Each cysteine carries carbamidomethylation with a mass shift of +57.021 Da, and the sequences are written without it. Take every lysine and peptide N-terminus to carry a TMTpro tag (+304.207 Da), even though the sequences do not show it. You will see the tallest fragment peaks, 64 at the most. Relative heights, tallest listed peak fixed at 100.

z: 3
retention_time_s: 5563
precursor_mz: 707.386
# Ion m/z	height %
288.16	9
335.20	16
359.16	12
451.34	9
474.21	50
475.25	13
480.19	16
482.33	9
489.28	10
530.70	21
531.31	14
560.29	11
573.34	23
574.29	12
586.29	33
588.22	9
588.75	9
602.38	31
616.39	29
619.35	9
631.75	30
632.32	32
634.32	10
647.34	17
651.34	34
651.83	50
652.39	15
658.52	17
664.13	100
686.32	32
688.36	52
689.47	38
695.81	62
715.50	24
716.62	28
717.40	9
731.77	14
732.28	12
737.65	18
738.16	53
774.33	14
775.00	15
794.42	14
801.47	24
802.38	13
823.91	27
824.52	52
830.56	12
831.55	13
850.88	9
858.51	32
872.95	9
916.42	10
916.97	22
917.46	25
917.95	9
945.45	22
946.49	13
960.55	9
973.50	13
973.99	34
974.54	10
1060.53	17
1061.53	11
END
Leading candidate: IAILDETDSGLDVDALR
How sure: 99%
Other candidates: nothing close
PTMs: only the fixed ones
Formula: C85[13C]7H155N21[15N]2O33
Calculated monoisotopic mass: 2119.1333 Da
Bonds covered: 13 of 16
Measured neutral mass: 2119.136 Da
Annotation: 288.16 (y2), 359.16 (y3), 474.21 (y4), 475.25 (y4 M+1), 489.28 (b2), 573.34 (y5), 602.38 (b3), 632.32 (b9^2), 651.34 (b10-H2O^2), 688.36 (y6), 715.50 (b4), 774.33 (b12^2), 801.47 (y7), 802.38 (y7 M+1), 823.91 (b13^2), 830.56 (b5), 858.51 (y8), 917.46 (b15^2), 945.45 (y9), 946.49 (y9 M+1), 973.99 (b16^2), 1060.53 (y10 or b7)

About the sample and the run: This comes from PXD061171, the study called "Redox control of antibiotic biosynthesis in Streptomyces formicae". Biological source: Streptomyces formicae. Sample details: material: whole-cell biomass; medium: SFM agar; time: 5 days growth. Proteins were proteolysed with trypsin. Mass spectrometer: Orbitrap Eclipse. Fragmentation method: CID. Fragment masses are of low resolution, good to about 0.5 m/z.